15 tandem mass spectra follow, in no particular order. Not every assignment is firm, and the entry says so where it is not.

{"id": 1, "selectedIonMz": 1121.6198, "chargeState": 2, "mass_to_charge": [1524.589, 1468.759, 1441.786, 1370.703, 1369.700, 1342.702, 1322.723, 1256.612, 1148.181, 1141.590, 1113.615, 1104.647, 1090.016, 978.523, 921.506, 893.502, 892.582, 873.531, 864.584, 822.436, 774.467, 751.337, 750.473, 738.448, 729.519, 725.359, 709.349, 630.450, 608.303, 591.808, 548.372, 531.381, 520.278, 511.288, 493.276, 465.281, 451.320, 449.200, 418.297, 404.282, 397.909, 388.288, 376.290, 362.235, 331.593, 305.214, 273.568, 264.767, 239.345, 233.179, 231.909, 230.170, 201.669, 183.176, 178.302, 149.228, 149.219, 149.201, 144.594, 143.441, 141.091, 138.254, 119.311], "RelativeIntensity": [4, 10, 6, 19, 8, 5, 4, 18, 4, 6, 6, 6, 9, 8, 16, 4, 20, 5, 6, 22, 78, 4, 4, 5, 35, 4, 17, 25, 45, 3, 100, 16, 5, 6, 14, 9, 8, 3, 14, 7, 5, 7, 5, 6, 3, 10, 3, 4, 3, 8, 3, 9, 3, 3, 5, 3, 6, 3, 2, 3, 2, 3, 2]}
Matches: {"(tmtpro)-GMN(deam)TLVGYDLVPEPK(tmtpro)": "99%"}
Molecular formula: C89[13C]14H166N18[15N]4O30S
Residues the ladder does not order: P12-E13
Marked peaks: 305.214 cleaved tag | 362.235 b1 | 449.200 internal GYDL | 451.320 y1 | 465.281 a2 | 493.276 b2 | 548.372 y2 | 608.303 b3 | 709.349 b4 | 774.467 y4 | 822.436 b5 | 873.531 y5 | 893.502 a6 | 921.506 b6 | 978.523 b7 | 1141.590 b8 | 1256.612 b9 | 1369.700 b10 | 1468.759 b11

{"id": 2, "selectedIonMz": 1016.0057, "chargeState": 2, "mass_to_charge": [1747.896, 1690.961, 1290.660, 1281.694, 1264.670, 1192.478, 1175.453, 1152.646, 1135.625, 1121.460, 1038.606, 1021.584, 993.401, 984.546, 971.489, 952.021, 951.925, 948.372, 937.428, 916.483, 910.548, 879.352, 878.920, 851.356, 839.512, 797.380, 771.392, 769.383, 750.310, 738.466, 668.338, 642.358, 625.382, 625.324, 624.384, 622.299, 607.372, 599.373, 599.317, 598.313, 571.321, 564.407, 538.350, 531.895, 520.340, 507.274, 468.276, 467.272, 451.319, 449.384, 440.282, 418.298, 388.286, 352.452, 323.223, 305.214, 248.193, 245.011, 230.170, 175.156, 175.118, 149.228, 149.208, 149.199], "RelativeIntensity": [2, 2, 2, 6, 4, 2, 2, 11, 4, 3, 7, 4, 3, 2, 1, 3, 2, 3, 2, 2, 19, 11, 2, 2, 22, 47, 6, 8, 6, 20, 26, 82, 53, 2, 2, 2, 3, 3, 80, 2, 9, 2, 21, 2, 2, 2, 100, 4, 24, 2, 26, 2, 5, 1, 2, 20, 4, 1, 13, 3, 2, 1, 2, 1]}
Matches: {"[+304.2071]-YMC[+47.9847]ENQATISSK[+304.2071]": "40%"}
Marked peaks: 305.214 cleaved tag | 440.282 a1 | 451.319 y1 | 468.276 b1 | 520.340 y2-H2O | 538.350 y2 | 571.321 a2 | 599.317 b2 | 607.372 y3-H2O | 625.382 y3 | 738.466 y4 | 750.310 b3 | 839.512 y5 | 851.356 a4 | 879.352 b4 | 910.548 y6 | 993.401 b5 | 1021.584 y7-NH3 | 1038.606 y7 | 1121.460 b6 | 1135.625 y8-NH3 | 1152.646 y8 | 1175.453 b7-NH3 | 1264.670 y9-NH3 | 1281.694 y9

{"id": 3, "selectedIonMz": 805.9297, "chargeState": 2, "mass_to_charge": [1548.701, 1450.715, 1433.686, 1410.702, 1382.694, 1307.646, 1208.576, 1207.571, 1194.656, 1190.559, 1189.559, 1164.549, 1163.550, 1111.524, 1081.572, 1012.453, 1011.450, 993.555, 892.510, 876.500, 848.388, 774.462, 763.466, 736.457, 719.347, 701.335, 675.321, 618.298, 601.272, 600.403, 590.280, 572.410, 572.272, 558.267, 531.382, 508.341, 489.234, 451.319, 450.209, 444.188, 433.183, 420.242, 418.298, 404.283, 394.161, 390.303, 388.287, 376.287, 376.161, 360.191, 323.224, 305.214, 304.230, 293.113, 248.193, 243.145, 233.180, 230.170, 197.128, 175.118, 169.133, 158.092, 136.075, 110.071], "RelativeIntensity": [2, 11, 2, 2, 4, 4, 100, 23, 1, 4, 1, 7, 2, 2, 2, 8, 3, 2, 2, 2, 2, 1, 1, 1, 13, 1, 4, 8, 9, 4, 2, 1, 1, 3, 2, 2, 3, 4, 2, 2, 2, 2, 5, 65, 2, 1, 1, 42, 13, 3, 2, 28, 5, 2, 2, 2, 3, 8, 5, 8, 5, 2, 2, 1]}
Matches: {"(tmtpro)-VPVYETPAGW(diox)R": "90%"}
Molecular formula: C68[13C]7H112N16[15N]2O21
Residues the ladder does not order: P2-V3, P7-A8, G9-W10
Marked peaks: 136.075 immonium Y | 158.092 y1-NH3 | 169.133 internal PV-CO | 175.118 y1 | 197.128 internal PV | 293.113 internal YE | 305.214 cleaved tag | 360.191 internal PVY | 376.161 y2-NH3 | 376.287 a1 | 394.161 internal YET | 404.283 b1 | 433.183 y3-NH3 | 444.188 internal PAGW(diox) | 450.209 y3 | 489.234 internal PVYE | 572.410 a3 | 590.280 internal PVYET | 600.403 b3 | 601.272 y5-NH3 | 618.298 y5 | 701.335 y6-H2O | 719.347 y6 | 763.466 b4 | 848.388 y7 | 892.510 b5 | 993.555 b6 | 1011.450 y8 | 1189.559 y10-H2O | 1207.571 y10

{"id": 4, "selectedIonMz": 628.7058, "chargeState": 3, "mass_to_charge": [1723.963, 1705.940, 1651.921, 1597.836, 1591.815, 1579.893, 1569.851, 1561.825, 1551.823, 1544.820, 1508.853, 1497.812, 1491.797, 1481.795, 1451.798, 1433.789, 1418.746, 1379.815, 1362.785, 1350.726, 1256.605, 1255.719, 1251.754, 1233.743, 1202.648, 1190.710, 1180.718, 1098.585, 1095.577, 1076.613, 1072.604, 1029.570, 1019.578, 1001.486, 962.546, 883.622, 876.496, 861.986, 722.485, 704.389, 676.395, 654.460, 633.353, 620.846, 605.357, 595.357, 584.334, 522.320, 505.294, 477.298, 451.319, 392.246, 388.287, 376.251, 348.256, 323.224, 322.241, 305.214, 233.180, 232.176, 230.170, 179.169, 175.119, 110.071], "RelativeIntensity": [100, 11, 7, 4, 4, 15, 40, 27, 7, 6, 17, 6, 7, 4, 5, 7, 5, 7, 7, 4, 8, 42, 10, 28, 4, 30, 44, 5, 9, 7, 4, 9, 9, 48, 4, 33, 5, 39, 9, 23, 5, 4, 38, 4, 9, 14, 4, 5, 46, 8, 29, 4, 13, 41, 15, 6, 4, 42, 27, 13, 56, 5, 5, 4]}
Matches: {"(tmtpro)-AEQAE(-h2o)ADK(tmtpro)K(tmtpro)": "50%", "(tmtpro)-AEQAEAD(-h2o)K(tmtpro)K(tmtpro)": "40%"}
Marked peaks (first sequence): 305.214 cleaved tag | 348.256 a1 | 376.251 b1 | 451.319 y1 | 477.298 a2 | 505.294 b2 | 605.357 a3 | 633.353 b3 | 676.395 a4 | 704.389 b4 | 883.622 y2 | 1001.486 b7 | 1180.718 y5 | 1233.743 y6-H2O | 1251.754 y6 | 1362.785 y7-NH3 | 1379.815 y7 | 1433.789 b8 | 1508.853 y8

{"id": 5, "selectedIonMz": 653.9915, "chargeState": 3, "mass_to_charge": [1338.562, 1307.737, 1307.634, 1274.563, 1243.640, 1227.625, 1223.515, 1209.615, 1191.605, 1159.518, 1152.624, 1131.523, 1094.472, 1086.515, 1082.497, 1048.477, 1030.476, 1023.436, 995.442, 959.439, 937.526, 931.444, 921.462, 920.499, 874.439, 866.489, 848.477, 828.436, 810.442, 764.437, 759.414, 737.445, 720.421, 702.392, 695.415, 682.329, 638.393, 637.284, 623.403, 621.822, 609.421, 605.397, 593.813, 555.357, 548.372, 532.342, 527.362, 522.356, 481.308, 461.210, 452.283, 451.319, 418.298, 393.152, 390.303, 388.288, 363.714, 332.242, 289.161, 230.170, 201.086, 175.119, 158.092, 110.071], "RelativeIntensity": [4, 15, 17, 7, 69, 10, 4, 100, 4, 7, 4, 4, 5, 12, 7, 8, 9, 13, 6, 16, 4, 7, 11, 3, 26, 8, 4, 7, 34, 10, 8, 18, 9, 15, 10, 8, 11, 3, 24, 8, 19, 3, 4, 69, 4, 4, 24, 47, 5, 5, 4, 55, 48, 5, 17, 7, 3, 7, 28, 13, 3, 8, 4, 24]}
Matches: {"[+304.2071]-IHM[+15.9949]GN[+0.9840]C[+45.9877]AENTAK[+304.2071]": "90%"}
Marked peaks: 110.071 immonium H | 201.086 internal AE | 390.303 a1 | 418.298 b1 | 451.319 y1 | 522.356 y2 | 527.362 a2 | 555.357 b2 | 605.397 y3-H2O | 623.403 y3 | 638.393 b3-CH4SO | 695.415 b4-CH4SO | 702.392 b3 | 720.421 y4-NH3 | 737.445 y4 | 759.414 b4 | 810.442 b5-CH4SO | 848.477 y5-H2O | 866.489 y5 | 874.439 b5 | 920.499 y6-NH3 | 937.526 y6 | 959.439 b6-CH4SO | 995.442 a6 | 1023.436 b6 | 1030.476 b7-CH4SO | 1086.515 y7 | 1094.472 b7 | 1159.518 b8-CH4SO | 1223.515 b8

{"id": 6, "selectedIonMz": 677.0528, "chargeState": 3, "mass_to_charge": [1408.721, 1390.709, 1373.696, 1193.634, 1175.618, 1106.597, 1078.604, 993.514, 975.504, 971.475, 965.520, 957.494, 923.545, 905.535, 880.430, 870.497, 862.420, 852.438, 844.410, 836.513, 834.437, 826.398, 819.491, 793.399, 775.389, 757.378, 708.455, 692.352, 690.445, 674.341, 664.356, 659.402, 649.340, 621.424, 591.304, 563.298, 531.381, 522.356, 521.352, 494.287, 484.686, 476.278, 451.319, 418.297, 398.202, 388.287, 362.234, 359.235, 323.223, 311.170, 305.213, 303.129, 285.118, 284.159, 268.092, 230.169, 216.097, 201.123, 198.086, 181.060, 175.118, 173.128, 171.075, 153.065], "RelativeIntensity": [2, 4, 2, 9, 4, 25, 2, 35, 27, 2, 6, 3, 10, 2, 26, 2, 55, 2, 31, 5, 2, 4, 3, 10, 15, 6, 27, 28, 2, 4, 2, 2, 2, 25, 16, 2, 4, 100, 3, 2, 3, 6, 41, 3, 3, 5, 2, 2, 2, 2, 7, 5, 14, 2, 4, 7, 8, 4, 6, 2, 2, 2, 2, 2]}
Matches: {"(tmtpro)-GNN(deam)TTSLLSQSVAK(tmtpro)": "98%"}
Molecular formula: C74[13C]14H151N19[15N]4O30
Residues the ladder does not order: none
Marked peaks: 173.128 internal SL-CO | 198.086 internal SQ-H2O | 201.123 internal SL | 216.097 internal SQ | 285.118 internal SQS-H2O | 303.129 internal SQS | 305.213 cleaved tag | 362.234 b1 | 451.319 y1 | 476.278 b2 | 522.356 y2 | 591.304 b3 | 621.424 y3 | 664.356 a4 | 674.341 b4-H2O | 690.445 y4-H2O | 692.352 b4 | 708.455 y4 | 775.389 b5-H2O | 793.399 b5 | 819.491 y5-NH3 | 836.513 y5 | 852.438 a6 | 862.420 b6-H2O | 880.430 b6 | 905.535 y6-H2O | 923.545 y6 | 965.520 a7 | 975.504 b7-H2O | 993.514 b7 | 1078.604 a8 | 1106.597 b8 | 1175.618 b9-H2O | 1193.634 b9 | 1390.709 b11-H2O | 1408.721 b11

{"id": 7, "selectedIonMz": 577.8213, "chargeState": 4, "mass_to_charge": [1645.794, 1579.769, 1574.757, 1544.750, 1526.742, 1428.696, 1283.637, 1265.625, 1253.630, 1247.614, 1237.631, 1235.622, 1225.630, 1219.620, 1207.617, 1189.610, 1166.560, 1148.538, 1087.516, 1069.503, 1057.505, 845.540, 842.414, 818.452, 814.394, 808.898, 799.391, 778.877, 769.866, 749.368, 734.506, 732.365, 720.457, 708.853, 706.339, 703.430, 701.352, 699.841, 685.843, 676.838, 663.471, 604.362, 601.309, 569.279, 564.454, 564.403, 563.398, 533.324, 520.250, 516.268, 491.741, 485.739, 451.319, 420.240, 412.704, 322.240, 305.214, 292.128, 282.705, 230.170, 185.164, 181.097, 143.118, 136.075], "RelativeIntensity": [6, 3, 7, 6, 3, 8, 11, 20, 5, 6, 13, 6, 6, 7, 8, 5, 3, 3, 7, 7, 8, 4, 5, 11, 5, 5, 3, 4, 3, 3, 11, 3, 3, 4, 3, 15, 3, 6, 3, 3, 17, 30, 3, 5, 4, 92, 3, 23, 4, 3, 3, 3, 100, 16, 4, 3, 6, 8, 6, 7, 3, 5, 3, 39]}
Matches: {"(tmtpro)-DLAVDSASPVYQAVIK(tmtpro) with an aluminium ion in place of three protons (+23.958 Da); the site is not settled": "90%"}
Marked peaks: 136.075 immonium Y | 282.705 y2++ | 292.128 internal YQ | 305.214 cleaved tag | 420.240 b1 | 451.319 y1 | 533.324 b2 | 564.403 y2 | 604.362 b3 | 663.471 y3 | 703.430 b4 | 734.506 y4 | 842.414 b5 | 845.540 y5-NH3 | 1069.503 b8-H2O | 1087.516 b8 | 1166.560 b9-H2O | 1265.625 b10-H2O | 1283.637 b10 | 1428.696 b11-H2O | 1574.757 b12 | 1645.794 b13

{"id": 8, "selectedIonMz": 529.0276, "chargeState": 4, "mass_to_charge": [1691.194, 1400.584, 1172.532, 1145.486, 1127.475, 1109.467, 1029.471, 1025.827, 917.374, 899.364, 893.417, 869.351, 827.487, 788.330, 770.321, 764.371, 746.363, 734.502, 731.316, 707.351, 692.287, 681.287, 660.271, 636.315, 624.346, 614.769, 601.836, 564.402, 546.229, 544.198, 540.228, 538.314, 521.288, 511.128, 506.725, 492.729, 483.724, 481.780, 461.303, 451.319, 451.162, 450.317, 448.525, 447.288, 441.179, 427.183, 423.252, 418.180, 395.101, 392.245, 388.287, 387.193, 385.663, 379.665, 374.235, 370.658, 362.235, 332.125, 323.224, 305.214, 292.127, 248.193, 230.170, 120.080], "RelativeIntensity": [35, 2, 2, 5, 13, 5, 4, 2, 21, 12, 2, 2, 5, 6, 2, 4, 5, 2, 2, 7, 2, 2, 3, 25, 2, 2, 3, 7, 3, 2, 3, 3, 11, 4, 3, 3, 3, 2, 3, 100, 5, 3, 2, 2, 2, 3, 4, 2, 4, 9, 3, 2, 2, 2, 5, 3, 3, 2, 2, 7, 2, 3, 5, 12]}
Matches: {"(tmtpro)-SEDAGELDFSGLLK(tmtpro) with an aluminium ion in place of three protons (+23.958 Da); the site is not settled": "90%"}
Marked peaks: 120.080 immonium F | 292.127 internal FSG | 305.214 cleaved tag | 392.245 b1 | 451.319 y1 | 521.288 b2 | 564.402 y2 | 660.271 b3 | 731.316 b4 | 734.502 y4 | 770.321 b5-H2O | 788.330 b5 | 899.364 b6-H2O | 917.374 b6 | 1127.475 b8-H2O | 1145.486 b8

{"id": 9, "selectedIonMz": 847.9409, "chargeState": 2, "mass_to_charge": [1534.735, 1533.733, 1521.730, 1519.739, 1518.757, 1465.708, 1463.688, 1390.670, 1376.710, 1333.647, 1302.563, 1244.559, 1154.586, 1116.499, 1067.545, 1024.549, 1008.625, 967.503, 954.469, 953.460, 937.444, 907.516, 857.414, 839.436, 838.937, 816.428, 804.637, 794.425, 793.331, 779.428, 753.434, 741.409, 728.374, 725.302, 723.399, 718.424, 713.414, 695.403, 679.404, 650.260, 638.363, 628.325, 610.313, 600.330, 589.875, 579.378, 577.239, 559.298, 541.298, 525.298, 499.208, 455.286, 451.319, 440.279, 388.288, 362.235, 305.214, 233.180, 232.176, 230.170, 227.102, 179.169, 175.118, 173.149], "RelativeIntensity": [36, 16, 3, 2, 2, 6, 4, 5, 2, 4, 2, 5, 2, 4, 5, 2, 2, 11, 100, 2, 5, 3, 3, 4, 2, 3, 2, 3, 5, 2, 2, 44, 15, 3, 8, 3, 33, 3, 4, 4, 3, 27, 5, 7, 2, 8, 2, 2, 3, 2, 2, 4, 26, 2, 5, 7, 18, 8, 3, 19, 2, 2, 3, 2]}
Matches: none found

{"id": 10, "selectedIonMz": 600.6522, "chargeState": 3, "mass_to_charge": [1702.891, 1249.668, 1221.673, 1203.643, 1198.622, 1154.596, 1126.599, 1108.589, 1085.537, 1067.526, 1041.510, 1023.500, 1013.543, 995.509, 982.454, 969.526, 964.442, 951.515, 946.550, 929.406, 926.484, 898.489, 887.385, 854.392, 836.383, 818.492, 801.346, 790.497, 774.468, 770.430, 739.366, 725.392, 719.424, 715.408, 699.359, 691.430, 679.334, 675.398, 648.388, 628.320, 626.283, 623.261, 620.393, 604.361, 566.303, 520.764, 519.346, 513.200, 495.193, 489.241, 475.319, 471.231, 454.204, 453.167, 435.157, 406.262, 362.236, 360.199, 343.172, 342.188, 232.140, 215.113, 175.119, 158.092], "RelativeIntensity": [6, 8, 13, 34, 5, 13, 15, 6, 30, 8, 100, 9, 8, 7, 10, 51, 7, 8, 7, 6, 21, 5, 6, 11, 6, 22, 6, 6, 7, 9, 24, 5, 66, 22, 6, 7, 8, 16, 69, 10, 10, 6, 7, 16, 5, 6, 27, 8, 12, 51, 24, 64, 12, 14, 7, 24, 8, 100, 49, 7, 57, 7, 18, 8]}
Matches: {"(tmtpro)-TLEAVQDLLEQGR with an aluminium ion in place of three protons (+23.958 Da) (unlocalised)": "90%"}
Marked peaks: 158.092 y1-NH3 | 175.119 y1 | 215.113 y2-NH3 | 232.140 y2 | 342.188 y3-H2O | 343.172 y3-NH3 | 360.199 y3 | 406.262 b1 | 495.193 y4-H2O | 513.200 y4 | 519.346 b2 | 620.393 a3 | 626.283 y5 | 648.388 b3 | 691.430 a4 | 719.424 b4 | 739.366 y6 | 790.497 a5 | 818.492 b5 | 836.383 y7-H2O | 854.392 y7 | 946.550 b6 | 964.442 y8-H2O | 982.454 y8

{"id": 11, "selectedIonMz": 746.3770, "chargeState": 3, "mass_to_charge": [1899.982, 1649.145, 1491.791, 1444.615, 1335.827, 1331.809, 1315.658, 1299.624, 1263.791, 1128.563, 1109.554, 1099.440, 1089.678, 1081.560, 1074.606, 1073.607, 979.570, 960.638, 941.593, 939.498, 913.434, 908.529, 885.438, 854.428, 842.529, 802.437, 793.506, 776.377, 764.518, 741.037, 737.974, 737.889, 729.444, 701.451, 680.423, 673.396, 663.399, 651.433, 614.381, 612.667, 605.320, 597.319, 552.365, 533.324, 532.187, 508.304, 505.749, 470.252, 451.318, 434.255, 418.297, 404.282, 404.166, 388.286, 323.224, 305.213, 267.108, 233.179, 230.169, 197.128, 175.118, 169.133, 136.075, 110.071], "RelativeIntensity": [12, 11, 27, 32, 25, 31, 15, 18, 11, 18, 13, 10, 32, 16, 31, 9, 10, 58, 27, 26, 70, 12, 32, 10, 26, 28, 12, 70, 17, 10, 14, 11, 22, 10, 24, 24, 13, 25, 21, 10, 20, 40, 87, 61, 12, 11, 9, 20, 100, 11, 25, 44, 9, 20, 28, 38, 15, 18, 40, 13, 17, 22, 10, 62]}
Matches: unassigned

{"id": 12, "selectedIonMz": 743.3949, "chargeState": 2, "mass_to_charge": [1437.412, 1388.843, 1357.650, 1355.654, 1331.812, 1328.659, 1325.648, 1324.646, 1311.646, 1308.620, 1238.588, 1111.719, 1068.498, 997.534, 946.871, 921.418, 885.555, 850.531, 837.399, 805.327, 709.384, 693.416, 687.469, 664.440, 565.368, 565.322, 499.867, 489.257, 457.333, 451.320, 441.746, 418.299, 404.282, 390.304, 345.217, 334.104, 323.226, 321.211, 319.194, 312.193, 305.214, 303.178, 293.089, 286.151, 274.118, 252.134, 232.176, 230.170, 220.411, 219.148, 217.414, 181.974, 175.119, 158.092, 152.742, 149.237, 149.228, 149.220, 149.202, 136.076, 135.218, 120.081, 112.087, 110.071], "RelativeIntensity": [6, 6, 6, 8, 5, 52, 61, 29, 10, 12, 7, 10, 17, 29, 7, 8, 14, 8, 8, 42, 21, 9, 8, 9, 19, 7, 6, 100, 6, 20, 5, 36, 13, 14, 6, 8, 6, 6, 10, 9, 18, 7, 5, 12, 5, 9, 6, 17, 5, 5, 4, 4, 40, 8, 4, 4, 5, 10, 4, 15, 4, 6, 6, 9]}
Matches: {"(tmtpro)-IFVW(diox)DWQR": "90%"}
Molecular formula: C65[13C]7H101N15[15N]2O17
Residues the ladder does not order: W4-D5
Marked peaks: 112.087 immonium R-NH3 | 120.081 immonium F | 158.092 y1-NH3 | 175.119 y1 | 286.151 y2-NH3 | 303.178 y2 | 305.214 cleaved tag | 334.104 internal W(diox)D | 390.304 a1 | 418.299 b1 | 489.257 y3 | 565.368 b2 | 664.440 b3 | 805.327 y5-NH3 | 921.418 y6 | 997.534 b5 | 1068.498 y7

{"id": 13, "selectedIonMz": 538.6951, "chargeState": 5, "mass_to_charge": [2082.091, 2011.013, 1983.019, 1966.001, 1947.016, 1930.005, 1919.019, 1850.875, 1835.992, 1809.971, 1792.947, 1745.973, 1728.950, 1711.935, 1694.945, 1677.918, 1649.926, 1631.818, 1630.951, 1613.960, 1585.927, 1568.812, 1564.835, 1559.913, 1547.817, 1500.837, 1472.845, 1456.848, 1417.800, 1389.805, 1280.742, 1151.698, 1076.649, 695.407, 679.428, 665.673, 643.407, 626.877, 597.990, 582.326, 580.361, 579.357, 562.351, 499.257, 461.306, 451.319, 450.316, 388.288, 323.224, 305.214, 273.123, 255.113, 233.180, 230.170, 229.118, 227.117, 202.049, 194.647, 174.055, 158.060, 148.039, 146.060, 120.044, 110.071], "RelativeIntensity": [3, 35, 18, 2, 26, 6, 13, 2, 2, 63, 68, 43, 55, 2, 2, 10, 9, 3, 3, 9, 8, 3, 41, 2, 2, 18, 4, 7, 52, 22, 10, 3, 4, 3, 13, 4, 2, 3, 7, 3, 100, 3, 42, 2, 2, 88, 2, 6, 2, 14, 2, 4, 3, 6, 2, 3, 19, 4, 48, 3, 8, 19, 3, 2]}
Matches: {"(tmtpro)-RK(tmtpro)EEEHM(ox)IDW(diox)VEK(tmtpro)": "85%"}
Molecular formula: C99[13C]21H192N24[15N]6O36S
Residues the ladder does not order: R1-E4
Marked peaks: 110.071 immonium H | 229.118 internal ID | 305.214 cleaved tag | 451.319 y1 | 562.351 y2-H2O | 580.361 y2 | 679.428 y3 | 1151.698 b4 | 1280.742 b5 | 1389.805 a6 | 1417.800 b6 | 1500.837 b7-CH4SO | 1547.817 b7-NH3 | 1564.835 b7 | 1649.926 a8 | 1677.918 b8 | 1728.950 b9-CH4SO | 1792.947 b9 | 1947.016 b10-CH4SO | 1983.019 a10 | 2011.013 b10

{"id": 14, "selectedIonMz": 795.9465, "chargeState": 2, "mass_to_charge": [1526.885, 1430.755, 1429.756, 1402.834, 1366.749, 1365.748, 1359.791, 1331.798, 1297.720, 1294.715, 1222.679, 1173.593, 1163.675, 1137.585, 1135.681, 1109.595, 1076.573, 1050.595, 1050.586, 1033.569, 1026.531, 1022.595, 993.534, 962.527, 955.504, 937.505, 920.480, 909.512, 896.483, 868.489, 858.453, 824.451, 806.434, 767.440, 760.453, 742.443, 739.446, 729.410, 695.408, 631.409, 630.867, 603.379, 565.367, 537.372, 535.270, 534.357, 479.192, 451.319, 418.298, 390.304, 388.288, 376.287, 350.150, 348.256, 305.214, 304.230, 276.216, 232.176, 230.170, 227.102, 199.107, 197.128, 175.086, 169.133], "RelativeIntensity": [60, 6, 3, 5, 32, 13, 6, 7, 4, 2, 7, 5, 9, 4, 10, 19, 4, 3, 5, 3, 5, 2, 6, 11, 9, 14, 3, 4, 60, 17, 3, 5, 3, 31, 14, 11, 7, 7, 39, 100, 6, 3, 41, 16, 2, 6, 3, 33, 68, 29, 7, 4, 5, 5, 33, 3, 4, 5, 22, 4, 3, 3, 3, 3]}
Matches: {"(tmtpro)-LFW(ox)EPM(ox)K(tmtpro)": "90%"}
Molecular formula: C63[13C]14H117N11[15N]4O18S
Residues the ladder does not order: none
Marked peaks: 199.107 internal EP-CO | 227.102 internal EP | 305.214 cleaved tag | 350.150 internal FW(ox) | 390.304 a1 | 418.298 b1 | 451.319 y1 | 479.192 internal FW(ox)E | 534.357 y2-CH4SO | 537.372 a2 | 565.367 b2 | 631.409 y3-CH4SO | 695.408 y3 | 739.446 a3 | 760.453 y4-CH4SO | 767.440 b3 | 806.434 y4-H2O | 824.451 y4 | 868.489 a4 | 896.483 b4 | 962.527 y5-CH4SO | 993.534 b5 | 1026.531 y5 | 1076.573 b6-CH4SO | 1109.595 y6-CH4SO | 1173.593 y6

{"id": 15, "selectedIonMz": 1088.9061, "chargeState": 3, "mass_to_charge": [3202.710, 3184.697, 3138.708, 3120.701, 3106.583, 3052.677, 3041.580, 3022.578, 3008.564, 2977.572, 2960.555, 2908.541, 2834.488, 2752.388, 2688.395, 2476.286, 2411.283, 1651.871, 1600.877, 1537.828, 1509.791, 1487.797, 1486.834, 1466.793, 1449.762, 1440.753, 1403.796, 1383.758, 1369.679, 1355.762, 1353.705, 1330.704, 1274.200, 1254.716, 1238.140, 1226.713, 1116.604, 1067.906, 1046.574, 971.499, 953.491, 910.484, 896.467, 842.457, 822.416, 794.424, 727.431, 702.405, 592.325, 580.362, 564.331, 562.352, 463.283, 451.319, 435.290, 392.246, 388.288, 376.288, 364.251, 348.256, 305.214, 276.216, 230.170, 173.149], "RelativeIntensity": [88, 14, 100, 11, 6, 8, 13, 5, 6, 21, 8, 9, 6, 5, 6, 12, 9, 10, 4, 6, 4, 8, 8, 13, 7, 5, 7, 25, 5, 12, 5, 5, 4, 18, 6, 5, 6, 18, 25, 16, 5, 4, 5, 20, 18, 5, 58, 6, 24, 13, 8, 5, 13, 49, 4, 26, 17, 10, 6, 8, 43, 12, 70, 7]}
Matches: {"(tmtpro)-SAETEK(tmtpro)EM(ox)AN(deam)MK(tmtpro)EEFEK(tmtpro)": "80%"}
Marked peaks: 305.214 cleaved tag | 364.251 a1 | 392.246 b1 | 435.290 a2 | 451.319 y1 | 463.283 b2 | 562.352 y2-H2O | 564.331 a3 | 580.362 y2 | 592.325 b3 | 727.431 y3 | 794.424 a5 | 822.416 b5 | 1254.716 b6 | 1355.762 a7 | 1383.758 b7 | 1466.793 b8-CH4SO | 1537.828 b9-CH4SO

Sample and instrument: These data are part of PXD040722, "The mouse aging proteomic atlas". The sample originates from Mus musculus. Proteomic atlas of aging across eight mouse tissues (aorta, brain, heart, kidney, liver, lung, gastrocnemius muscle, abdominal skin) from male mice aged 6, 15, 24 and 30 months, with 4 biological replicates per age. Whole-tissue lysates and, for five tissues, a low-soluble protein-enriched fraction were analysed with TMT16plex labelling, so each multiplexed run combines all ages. Proteins were subjected to digestion with trypsin. Measurements were performed with Orbitrap Fusion Lumos as the instrument.